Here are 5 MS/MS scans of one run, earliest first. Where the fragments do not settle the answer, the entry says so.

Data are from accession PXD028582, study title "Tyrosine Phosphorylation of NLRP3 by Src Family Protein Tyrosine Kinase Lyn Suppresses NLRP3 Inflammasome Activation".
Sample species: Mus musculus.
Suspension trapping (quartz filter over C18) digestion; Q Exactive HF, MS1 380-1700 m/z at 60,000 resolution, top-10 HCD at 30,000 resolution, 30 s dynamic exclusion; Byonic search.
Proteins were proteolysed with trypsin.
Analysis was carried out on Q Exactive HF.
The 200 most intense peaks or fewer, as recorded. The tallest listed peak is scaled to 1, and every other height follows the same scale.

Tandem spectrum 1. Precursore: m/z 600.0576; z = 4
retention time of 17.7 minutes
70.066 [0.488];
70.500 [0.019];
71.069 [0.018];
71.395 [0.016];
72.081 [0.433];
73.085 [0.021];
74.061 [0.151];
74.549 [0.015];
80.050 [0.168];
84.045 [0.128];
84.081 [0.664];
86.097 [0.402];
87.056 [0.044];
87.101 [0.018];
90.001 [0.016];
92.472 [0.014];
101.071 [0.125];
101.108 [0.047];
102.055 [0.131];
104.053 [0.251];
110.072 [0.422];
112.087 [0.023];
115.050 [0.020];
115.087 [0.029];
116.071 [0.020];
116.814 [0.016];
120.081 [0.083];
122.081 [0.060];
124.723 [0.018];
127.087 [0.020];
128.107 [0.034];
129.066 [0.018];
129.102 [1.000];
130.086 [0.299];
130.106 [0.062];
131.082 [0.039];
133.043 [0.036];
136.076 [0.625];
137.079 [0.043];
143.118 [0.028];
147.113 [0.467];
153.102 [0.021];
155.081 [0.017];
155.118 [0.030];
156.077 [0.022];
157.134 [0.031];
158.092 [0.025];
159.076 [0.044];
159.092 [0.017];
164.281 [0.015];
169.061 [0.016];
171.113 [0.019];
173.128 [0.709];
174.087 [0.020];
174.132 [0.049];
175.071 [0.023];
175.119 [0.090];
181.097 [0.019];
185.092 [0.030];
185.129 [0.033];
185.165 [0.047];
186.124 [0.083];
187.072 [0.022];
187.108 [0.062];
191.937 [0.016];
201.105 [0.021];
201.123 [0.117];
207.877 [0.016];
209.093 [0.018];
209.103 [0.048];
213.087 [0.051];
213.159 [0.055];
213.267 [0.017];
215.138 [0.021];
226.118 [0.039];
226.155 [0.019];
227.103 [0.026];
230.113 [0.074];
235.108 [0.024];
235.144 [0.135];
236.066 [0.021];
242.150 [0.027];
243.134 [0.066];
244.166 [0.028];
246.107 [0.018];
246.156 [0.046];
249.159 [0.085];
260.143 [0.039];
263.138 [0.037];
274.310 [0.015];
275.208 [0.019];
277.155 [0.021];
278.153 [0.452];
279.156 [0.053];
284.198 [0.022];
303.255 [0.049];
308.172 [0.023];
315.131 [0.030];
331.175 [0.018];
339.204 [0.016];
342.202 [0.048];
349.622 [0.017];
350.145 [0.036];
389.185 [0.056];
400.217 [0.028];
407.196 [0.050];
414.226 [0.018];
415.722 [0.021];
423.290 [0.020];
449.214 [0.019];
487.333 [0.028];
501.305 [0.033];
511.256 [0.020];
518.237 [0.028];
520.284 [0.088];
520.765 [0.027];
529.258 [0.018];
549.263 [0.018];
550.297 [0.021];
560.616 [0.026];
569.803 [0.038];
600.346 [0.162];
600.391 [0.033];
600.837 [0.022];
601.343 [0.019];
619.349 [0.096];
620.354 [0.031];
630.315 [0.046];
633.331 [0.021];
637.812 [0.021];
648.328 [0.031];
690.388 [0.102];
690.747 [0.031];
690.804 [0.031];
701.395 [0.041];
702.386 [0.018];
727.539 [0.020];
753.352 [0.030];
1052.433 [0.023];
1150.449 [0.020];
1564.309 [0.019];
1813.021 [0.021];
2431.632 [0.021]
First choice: TVKRTDEEGKDVPDHAVLEMK (98%)
Share of listed intensity explained: 69%; Precursor neutral mass: 2396.201 Da; Order not shown by the fragments: T1-V2, K3-D6, E8-D11, V12-D14
Fragment assignments:
129.102,y1-H2O
173.128,a2
84.081,immonium K-NH3
70.066,immonium P
147.113,y1
278.153,y2
72.081,immonium V
110.072,immonium H
86.097,immonium L/I
130.086,y1-NH3
104.053,immonium M
74.061,y1++
102.055,immonium E
84.045,immonium E-H2O
201.123,b2
690.388,y6
619.349,y5
520.284,y4
186.124,int(GK)
243.134,int(LE)
130.106,y1-H2O 13C
389.185,y3-H2O
213.159,int(VL)
279.156,y2 13C
213.087,int(PD)
407.196,y3
174.132,a2 13C
342.202,int(VLE)
209.103,int(HA)
101.108,immonium K
185.165,int(VL-CO)
630.315,b11++
159.076,int(EG-CO)
701.395,b6
260.143,y2-H2O
569.803,y10++
350.145,int(PDH)
620.354,y5 13C
185.092,int(PD-CO)
400.217,int(GKDV)
143.118,int(AV-CO)
112.087,immonium R-NH3
308.172,int(HAV)
284.198,int(AVL)
187.072,int(EG)
73.085,immonium V 13C
215.138,int(LE-CO)
415.722,b7++
511.256,y9-H2O++
171.113,int(AV)
449.214,int(VPDH)
414.226,y7++
71.069,immonium P 13C
87.101,immonium L/I 13C
169.061,int(EG-H2O)

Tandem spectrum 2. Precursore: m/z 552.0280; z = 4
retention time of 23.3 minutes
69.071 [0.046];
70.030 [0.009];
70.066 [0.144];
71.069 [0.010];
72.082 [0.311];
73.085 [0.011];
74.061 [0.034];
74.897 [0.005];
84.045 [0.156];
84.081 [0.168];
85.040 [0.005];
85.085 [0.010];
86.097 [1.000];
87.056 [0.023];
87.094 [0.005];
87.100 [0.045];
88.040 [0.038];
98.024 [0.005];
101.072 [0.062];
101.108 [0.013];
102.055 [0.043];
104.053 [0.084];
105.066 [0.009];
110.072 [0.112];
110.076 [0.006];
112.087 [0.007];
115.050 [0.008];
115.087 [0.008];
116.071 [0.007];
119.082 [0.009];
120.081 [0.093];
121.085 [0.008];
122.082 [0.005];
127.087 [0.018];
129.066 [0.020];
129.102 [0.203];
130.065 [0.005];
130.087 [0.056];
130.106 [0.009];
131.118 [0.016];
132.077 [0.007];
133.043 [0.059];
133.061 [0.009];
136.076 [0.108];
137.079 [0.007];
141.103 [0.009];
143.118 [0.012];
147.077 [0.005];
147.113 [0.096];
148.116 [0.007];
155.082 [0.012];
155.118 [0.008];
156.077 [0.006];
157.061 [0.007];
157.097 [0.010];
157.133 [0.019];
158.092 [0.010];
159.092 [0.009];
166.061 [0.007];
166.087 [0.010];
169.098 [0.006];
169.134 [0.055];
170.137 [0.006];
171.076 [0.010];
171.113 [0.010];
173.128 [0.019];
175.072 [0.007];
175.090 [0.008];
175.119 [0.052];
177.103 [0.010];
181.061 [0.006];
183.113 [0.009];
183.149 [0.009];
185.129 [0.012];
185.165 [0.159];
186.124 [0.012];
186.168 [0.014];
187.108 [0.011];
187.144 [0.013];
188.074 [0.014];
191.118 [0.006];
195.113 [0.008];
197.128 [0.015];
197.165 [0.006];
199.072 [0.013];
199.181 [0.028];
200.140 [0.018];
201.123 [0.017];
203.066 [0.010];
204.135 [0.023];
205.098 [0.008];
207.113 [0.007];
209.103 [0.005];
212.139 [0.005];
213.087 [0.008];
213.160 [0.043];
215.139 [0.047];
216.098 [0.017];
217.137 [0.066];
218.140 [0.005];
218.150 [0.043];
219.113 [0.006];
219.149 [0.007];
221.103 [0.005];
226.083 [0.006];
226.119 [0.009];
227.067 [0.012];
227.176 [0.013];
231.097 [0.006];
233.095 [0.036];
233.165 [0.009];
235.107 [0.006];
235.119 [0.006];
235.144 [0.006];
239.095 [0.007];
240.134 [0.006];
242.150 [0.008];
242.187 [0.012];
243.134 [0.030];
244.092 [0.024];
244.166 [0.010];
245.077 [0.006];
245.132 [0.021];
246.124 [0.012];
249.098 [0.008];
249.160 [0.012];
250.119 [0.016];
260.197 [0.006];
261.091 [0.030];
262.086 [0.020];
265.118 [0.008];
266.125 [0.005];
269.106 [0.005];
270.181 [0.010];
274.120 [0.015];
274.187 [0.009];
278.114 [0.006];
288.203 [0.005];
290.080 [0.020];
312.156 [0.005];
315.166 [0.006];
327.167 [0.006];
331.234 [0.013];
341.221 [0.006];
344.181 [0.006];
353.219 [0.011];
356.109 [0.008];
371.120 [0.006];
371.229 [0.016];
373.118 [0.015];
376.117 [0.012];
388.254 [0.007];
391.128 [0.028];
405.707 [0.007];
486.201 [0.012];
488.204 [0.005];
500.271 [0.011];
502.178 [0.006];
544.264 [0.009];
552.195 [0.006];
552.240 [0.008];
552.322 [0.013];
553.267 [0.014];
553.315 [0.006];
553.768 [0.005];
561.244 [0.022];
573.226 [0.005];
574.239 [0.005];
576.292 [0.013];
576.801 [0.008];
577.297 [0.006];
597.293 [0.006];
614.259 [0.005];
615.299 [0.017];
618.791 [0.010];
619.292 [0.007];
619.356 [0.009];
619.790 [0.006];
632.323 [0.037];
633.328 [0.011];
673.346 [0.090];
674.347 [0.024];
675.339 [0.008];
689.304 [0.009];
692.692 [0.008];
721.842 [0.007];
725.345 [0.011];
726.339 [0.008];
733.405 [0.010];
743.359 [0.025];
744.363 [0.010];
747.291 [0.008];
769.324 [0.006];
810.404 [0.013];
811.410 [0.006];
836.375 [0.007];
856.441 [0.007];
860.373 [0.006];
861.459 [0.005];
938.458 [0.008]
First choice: KLEEDQIIMEDQNC[+57.0215]KLAK (99%)
Share of listed intensity explained: 46%; Precursor neutral mass: 2204.083 Da; Order not shown by the fragments: K1-L2, M9-D11, C14-K15
Fragment assignments:
86.097,immonium L/I
129.102,y1-H2O
84.081,immonium K-NH3
84.045,immonium E-H2O
147.113,y1
104.053,immonium M
101.072,immonium Q
133.043,immonium C(cam)
130.087,y1-NH3
87.100,immonium L/I 13C
102.055,immonium E
218.150,y2
88.040,immonium D
74.061,y1++
743.359,b6
87.056,immonium N
200.140,y2-H2O
201.123,y2-NH3
615.299,b5
371.229,b3
101.108,a1
331.234,y3
376.117,int(MED)
242.187,b2
353.219,b3-H2O
725.345,b6-H2O
500.271,b4
618.791,y10++
85.085,immonium K-NH3 13C
744.363,b6 13C
733.405,y6
619.356,y5
130.106,y1-H2O 13C
544.264,y9-H2O++
856.441,b7
148.116,y1 13C
619.292,y10++ 13C
502.178,int(EEDQ)
597.293,b5-H2O
619.790,y10++ 13C2
861.459,y7

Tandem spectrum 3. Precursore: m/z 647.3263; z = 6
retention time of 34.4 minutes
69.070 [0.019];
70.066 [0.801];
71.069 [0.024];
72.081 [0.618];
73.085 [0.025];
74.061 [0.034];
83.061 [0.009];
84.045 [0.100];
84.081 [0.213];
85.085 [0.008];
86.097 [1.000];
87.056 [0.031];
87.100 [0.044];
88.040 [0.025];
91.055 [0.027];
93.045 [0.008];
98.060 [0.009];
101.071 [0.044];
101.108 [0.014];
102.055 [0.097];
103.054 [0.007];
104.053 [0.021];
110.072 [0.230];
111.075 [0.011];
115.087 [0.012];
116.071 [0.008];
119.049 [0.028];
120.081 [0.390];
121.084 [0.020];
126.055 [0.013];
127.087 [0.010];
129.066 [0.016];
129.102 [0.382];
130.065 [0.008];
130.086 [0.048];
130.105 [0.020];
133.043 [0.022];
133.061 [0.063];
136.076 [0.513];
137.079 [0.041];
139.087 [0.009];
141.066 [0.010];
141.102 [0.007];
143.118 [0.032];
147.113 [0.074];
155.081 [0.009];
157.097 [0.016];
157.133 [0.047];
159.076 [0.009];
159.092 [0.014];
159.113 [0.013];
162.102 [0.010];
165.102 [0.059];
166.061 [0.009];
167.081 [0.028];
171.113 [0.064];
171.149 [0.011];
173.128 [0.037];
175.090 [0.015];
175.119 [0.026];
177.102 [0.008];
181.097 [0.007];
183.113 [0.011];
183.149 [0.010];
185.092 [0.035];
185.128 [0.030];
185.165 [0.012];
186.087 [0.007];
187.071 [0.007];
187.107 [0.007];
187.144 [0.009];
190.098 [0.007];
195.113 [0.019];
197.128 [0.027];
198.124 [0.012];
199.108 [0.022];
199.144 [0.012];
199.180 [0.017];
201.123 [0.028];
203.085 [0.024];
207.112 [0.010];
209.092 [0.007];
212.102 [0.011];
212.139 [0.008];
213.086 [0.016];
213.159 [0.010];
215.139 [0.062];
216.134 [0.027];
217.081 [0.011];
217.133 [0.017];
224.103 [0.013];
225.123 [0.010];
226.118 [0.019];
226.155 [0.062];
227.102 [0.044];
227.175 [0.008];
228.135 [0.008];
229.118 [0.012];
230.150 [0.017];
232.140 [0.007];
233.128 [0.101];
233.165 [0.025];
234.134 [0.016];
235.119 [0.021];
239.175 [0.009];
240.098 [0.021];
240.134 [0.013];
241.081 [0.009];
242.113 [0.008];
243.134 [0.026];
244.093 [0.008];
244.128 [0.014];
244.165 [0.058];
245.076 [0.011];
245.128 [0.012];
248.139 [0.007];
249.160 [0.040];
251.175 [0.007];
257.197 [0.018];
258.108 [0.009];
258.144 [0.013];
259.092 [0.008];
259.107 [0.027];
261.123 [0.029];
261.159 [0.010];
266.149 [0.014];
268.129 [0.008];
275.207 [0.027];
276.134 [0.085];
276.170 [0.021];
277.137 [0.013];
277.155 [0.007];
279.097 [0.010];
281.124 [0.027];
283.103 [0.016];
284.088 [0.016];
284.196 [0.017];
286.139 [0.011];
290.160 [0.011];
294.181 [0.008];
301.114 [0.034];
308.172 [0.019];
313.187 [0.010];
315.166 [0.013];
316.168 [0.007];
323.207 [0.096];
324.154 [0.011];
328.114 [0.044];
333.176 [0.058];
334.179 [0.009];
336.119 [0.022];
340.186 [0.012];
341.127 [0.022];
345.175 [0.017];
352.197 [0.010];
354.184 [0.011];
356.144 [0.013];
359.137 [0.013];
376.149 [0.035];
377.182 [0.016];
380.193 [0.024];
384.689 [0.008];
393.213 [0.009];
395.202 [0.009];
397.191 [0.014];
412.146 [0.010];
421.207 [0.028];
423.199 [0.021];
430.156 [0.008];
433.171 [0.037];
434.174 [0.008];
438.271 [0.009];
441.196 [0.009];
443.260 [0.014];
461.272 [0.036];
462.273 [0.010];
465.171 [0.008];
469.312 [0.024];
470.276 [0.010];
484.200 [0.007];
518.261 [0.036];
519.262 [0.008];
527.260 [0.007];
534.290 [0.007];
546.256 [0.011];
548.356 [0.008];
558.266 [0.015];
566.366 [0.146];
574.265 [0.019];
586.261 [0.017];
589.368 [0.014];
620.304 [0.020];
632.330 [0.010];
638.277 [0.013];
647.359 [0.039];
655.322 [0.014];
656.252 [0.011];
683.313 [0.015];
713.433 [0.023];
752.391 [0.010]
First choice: FQTKDPEEQGDIVVALYPYDGIHPDDLSFKKGEK (60%)
Precursor neutral mass: 3877.914 Da
Fragment assignments:
86.097,immonium L/I
70.066,immonium P
72.081,immonium V
136.076,immonium Y
120.081,immonium F
129.102,y1-H2O
110.072,immonium H
84.081,immonium K-NH3
233.128,int(YP-CO)
84.045,immonium E-H2O
102.055,immonium E
276.134,b2
147.113,y1
171.113,int(VA)
333.176,y3
130.086,y1-NH3
157.133,int(AL-CO)
227.102,int(PE)
328.114,int(PDD)
87.100,immonium L/I 13C
101.071,immonium Q
137.079,immonium Y 13C
249.160,int(LY-CO)
433.171,int(PYDG)
173.128,int(LS-CO)
461.272,y4
376.149,int(PYD)
185.092,int(DP-CO)
301.114,int(QGD)
74.061,y1++
143.118,int(VA-CO)
185.128,int(AL)
261.123,int(YP)
201.123,int(LS)
216.134,int(KD-CO)
197.128,y5+++
259.107,b2-NH3
73.085,immonium V 13C
88.040,immonium D
71.069,immonium P 13C
199.108,int(PE-CO)
336.119,int(YDG)
423.199,int(DGIH)
276.170,int(FK)
240.098,int(EQ-H2O)
235.119,int(HP)
121.084,immonium F 13C
130.105,y1-H2O 13C
620.304,b5
308.172,int(GIH)
257.197,int(KK)
284.196,int(VAL)
230.150,int(TK)
345.175,int(TKD)
213.086,int(DP)
234.134,int(YP-CO) 13C
377.182,b3
683.313,int(PYDGIH)
244.128,int(KD)
589.368,y5
101.108,immonium K
443.260,y4-H2O
258.144,y2-H2O
356.144,int(PEE)
638.277,b11++
277.137,b2 13C
315.166,y3-H2O
185.165,int(IV-CO)
199.144,int(VV)
229.118,int(DI)
183.113,int(LS-H2O)
111.075,immonium H 13C
656.252,int(PEEQGD)
171.149,int(VV-CO)
546.256,int(PYDGI)
286.139,int(GDI)
279.097,int(YD)
213.159,int(IV)
462.273,y4 13C
632.330,y11++
241.081,int(EE-H2O)
159.076,int(GE-CO)
334.179,y3 13C
441.196,int(PDDL)
258.108,int(EQ)
434.174,int(PYDG) 13C
259.092,int(EE)
85.085,immonium K-NH3 13C
430.156,int(EQGD)
212.139,int(TK-H2O)
465.171,int(HPDD)
277.155,int(LY)
209.092,int(PE-H2O)
186.087,int(QG)
248.139,a2
484.200,int(PEEQ)
187.071,int(GE)

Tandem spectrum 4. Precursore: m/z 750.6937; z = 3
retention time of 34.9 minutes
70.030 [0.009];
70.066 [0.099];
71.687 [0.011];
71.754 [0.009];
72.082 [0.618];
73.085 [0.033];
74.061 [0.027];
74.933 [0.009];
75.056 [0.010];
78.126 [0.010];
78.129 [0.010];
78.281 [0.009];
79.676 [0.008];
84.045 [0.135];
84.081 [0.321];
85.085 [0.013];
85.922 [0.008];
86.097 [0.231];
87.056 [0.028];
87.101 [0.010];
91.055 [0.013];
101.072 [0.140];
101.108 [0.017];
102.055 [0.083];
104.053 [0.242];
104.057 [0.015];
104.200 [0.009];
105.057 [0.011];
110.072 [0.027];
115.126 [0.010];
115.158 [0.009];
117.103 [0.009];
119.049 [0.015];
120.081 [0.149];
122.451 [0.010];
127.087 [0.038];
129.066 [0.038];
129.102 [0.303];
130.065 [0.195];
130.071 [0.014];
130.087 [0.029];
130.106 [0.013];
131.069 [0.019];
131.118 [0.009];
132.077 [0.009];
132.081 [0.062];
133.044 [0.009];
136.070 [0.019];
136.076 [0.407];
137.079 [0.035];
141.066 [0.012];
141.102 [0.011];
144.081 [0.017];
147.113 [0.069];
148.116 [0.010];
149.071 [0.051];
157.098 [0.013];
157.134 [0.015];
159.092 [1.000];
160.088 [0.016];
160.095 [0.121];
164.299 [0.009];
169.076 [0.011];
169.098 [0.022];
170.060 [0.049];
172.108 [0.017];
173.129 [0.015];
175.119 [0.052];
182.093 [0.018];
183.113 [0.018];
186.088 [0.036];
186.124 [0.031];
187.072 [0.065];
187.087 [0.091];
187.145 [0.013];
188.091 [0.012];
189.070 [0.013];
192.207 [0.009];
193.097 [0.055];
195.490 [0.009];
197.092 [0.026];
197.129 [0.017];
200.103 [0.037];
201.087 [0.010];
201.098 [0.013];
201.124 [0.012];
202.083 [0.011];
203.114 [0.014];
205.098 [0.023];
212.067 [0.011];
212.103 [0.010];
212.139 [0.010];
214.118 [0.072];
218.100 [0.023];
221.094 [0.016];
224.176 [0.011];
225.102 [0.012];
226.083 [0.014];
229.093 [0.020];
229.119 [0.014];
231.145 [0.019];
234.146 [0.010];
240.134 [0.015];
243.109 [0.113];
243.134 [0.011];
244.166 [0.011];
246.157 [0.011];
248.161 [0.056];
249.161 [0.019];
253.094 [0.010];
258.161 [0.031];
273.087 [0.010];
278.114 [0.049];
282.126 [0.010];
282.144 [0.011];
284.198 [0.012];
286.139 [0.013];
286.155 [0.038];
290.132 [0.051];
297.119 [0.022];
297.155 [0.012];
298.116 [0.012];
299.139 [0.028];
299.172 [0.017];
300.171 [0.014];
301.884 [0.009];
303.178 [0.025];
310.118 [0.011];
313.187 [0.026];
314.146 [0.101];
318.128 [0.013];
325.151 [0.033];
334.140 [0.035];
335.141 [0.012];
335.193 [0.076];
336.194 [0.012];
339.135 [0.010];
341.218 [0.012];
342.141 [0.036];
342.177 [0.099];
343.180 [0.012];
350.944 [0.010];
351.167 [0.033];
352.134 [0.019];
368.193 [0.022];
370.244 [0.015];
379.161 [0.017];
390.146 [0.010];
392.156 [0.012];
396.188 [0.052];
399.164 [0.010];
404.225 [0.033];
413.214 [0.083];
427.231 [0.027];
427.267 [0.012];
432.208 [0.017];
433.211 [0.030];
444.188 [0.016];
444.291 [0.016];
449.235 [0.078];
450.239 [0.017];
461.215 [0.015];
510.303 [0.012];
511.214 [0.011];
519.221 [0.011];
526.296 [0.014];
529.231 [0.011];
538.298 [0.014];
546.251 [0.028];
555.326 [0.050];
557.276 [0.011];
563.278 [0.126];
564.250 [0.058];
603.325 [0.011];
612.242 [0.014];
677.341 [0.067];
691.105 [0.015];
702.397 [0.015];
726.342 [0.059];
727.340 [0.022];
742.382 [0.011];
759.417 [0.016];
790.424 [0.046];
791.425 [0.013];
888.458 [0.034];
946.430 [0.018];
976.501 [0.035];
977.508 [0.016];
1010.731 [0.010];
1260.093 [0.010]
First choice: KLGAGQFGEVWMGYYNNSTK (99%)
Share of listed intensity explained: 53%; Precursor neutral mass: 2249.059 Da; Order not shown by the fragments: K1-A4, V10-M12, G13-Y14
Fragment assignments:
72.082,immonium V
136.076,immonium Y
84.081,immonium K-NH3
129.102,y1-H2O
104.053,immonium M
86.097,immonium L/I
120.081,immonium F
101.072,immonium Q
84.045,immonium E-H2O
563.278,y5
314.146,int(GAGQ)
102.055,immonium E
449.235,y4
335.193,y3
147.113,y1
187.072,int(GE)
726.342,y6
248.161,y2
193.097,int(GY-CO)
290.132,int(WM-CO)
555.326,b6
278.114,int(YN)
129.066,int(GA)
286.155,int(VW)
186.088,int(GQ)
137.079,immonium Y 13C
334.140,int(FGE)
888.458,b9
73.085,immonium V 13C
258.161,int(VW-CO)
433.211,int(FGEV)
130.087,y1-NH3
87.056,immonium N
546.251,y5-NH3
74.061,y1++
205.098,int(FG)
727.340,y6 13C
229.093,int(NN)
352.134,int(MGY)
946.430,y8
432.208,y4-NH3
450.239,y4 13C
101.108,a1
299.172,int(LGAG)
759.417,b8
221.094,int(GY)
702.397,b7
370.244,b4
229.119,int(EV)
538.298,b6-NH3
318.128,int(WM)
85.085,immonium K-NH3 13C
286.139,int(GEV)
201.098,int(NN-CO)
189.070,int(MG)
335.141,int(FGE) 13C
336.194,y3 13C
201.124,int(EV-CO)
392.156,int(YNN)
427.267,b5
141.102,b3-H2O++
282.144,y5++
224.176,b2-H2O
202.083,int(NS)
105.057,immonium M 13C
742.382,b8-NH3
148.116,y1 13C
87.101,immonium L/I 13C
Probable second peptide in the scan: VNQAIWLLC[+57.0215]TGAR, charge 2, m/z 751.40; its peaks: y1 175.119, b2 214.118, y2 246.157, y3 303.178, b3 342.177, y4 404.225, b4 413.214, b5 526.296, y6 677.341, y7 790.424, y8 976.501

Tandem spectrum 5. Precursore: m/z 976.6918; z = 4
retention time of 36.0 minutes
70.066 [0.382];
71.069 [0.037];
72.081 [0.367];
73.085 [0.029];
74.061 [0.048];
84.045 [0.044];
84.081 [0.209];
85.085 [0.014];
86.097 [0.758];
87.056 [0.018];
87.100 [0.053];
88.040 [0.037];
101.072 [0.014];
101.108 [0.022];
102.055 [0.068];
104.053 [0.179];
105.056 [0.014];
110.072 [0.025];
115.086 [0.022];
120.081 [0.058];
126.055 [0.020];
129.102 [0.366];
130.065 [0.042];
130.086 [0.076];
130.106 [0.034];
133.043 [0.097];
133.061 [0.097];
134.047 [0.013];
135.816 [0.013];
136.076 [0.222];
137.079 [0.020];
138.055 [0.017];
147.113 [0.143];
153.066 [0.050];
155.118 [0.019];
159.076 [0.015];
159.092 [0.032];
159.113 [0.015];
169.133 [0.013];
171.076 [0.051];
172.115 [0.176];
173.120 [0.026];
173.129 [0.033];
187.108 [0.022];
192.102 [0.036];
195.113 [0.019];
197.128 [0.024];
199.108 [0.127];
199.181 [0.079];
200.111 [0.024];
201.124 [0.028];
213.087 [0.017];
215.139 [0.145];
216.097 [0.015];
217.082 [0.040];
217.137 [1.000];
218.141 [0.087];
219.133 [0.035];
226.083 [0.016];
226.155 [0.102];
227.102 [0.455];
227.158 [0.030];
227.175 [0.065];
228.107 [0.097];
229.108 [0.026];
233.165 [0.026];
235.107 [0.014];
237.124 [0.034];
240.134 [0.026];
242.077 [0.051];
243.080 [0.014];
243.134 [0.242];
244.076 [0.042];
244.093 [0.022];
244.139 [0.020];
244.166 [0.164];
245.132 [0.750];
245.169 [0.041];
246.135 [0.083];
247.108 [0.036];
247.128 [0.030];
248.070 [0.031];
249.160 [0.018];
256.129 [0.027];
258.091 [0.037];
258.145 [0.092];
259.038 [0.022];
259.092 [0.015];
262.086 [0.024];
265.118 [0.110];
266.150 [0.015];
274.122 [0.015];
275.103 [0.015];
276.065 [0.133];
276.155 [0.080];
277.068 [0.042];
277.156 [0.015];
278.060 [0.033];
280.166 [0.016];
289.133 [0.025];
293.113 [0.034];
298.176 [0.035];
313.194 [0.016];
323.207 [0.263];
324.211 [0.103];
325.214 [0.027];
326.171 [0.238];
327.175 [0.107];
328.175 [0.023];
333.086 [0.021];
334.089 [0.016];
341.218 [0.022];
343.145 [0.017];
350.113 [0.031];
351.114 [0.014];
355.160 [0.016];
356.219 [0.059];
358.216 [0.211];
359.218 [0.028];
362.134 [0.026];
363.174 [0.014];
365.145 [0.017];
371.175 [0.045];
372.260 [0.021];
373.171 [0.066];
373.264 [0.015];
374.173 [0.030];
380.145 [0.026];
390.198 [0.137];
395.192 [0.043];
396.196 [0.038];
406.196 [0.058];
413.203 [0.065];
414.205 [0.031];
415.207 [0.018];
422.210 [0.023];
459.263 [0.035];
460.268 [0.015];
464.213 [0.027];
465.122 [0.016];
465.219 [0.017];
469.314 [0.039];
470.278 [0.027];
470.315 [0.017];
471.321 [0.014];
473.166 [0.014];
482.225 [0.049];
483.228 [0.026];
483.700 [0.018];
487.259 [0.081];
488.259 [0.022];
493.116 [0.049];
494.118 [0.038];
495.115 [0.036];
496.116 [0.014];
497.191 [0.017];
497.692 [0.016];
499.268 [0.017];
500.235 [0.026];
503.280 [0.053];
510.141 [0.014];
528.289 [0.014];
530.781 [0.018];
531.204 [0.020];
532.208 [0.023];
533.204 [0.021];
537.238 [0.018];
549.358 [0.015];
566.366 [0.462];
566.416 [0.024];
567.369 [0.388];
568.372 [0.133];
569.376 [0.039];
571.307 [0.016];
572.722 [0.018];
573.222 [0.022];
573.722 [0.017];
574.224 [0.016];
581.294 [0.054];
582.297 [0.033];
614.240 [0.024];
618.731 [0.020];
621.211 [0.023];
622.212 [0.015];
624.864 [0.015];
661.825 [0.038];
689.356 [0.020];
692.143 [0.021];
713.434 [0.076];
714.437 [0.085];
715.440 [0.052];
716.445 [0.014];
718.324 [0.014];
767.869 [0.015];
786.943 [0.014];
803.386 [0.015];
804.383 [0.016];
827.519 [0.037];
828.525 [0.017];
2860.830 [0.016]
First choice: MLLEYTDSSYDEKRYTMGDAPDFDRSQWLNEK (90%)
Share of listed intensity explained: 51%; Precursor neutral mass: 3902.738 Da; Order not shown by the fragments: M1-L2, Y5-D19, P21-D22, F23-D24, R25-Q27
Fragment assignments:
217.137,a2
86.097,immonium L/I
245.132,b2
70.066,immonium P
129.102,y1-H2O
243.134,int(LE)
136.076,immonium Y
358.216,b3
84.081,immonium K-NH3
104.053,immonium M
215.139,int(LE-CO)
147.113,y1
390.198,y3
265.118,int(YT)
258.145,y2-H2O
218.141,a2 13C
246.135,b2 13C
487.259,b4
276.155,y2
199.181,int(LL-CO)
130.086,y1-NH3
102.055,immonium E
373.171,y3-NH3
227.175,int(LL)
356.219,int(LLE)
120.081,immonium F
406.196,int(LEY)
503.280,y4
87.100,immonium L/I 13C
74.061,y1++
84.045,immonium E-H2O
217.082,int(TD)
661.825,y10++
88.040,immonium D
71.069,immonium P 13C
247.108,int(YT-H2O)
459.263,a4
237.124,int(YT-CO)
130.106,y1-H2O 13C
293.113,int(EY)
159.092,immonium W
374.173,y3-NH3 13C
359.218,b3 13C
380.145,int(YTD)
362.134,int(YTD-H2O)
101.108,immonium K
244.093,int(NE)
488.259,b4 13C
137.079,immonium Y 13C
689.356,y5
244.139,int(RS)
87.056,immonium N
530.781,y8++
213.087,int(PD)
226.083,int(NE-H2O)
275.103,int(EY-H2O)
803.386,y13++
460.268,a4 13C
277.156,y2 13C
216.097,int(SQ)
767.869,y12++
101.072,immonium Q
85.085,immonium K-NH3 13C
105.056,immonium M 13C